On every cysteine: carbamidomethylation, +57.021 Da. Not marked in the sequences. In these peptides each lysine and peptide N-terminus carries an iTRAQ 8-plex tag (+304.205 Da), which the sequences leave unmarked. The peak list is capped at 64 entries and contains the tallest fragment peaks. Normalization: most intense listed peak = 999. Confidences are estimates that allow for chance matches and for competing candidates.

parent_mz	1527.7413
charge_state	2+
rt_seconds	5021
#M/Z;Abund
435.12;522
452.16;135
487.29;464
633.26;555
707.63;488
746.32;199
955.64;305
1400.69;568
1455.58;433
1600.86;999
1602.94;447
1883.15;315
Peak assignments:
* 487.29 = y4
* 1400.69 = y12
* 1600.86 = y14 +SL
* 707.63 = b3 +ELC
* 1883.15 = b14
* 955.64 = a5
Possible identities:
#1 ELCFEVGEGESLDLPCGLEEAIQR, uncertain

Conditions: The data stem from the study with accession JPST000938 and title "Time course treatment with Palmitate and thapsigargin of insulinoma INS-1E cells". Organism of origin: Rattus rattus. Cleaved with trypsin. These are CID spectra acquired on LTQ Orbitrap Velos. Expect fragment mass errors of up to 0.5 m/z.